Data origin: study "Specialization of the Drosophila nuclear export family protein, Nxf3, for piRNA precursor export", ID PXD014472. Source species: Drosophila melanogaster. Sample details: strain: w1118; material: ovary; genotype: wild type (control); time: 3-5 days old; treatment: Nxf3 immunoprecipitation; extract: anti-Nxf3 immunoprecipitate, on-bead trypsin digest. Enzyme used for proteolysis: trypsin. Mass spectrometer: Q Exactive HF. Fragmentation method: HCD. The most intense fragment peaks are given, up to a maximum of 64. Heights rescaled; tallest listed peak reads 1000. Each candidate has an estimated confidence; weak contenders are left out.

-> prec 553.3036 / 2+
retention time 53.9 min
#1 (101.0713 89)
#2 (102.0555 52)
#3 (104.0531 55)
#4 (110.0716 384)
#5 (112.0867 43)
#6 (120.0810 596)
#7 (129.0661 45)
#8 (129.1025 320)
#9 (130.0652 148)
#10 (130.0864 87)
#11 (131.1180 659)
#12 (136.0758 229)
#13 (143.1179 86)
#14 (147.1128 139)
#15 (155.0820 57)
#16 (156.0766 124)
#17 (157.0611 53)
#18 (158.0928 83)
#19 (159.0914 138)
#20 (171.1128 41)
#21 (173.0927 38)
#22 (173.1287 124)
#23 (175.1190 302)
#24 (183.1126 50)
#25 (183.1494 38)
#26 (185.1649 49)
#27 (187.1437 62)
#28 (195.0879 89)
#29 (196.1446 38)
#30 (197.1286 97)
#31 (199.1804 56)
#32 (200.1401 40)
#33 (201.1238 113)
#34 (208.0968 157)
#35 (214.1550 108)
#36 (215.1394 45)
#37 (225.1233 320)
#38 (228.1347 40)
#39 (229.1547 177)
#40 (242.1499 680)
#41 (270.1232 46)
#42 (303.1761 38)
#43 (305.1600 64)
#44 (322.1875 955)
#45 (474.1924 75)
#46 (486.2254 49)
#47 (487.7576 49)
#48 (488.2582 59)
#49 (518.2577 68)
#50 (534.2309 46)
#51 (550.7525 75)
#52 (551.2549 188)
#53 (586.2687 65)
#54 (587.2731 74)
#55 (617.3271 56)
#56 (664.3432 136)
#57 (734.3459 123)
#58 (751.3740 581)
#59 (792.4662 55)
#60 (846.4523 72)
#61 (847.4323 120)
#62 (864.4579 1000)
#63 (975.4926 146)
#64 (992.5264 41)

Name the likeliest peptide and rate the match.
LQLSLNDFR
Match confidence: almost certain, 99%
Other possibilities: none found

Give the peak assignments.
imm Q = 101.0713; imm R-NH3 = 112.0867; imm F = 120.0810; y1-NH3 = 158.0928; internal LS-CO = 173.1287; y1 = 175.1190; internal LS-H2O = 183.1126; internal LN-CO = 200.1401; internal LS = 201.1238; a2 = 214.1550; b2-NH3 = 225.1233; internal LN = 228.1347; b2 = 242.1499; y2-NH3 = 305.1600; y2 = 322.1875; y8-H2O++ = 487.7576; y8-H2O++ M+1 = 488.2582; y4-NH3 = 534.2309; y4 = 551.2549; y5 = 664.3432; y6-NH3 = 734.3459; y6 = 751.3740; y7-H2O = 846.4523; y7-NH3 = 847.4323; y7 = 864.4579; y8-NH3 = 975.4926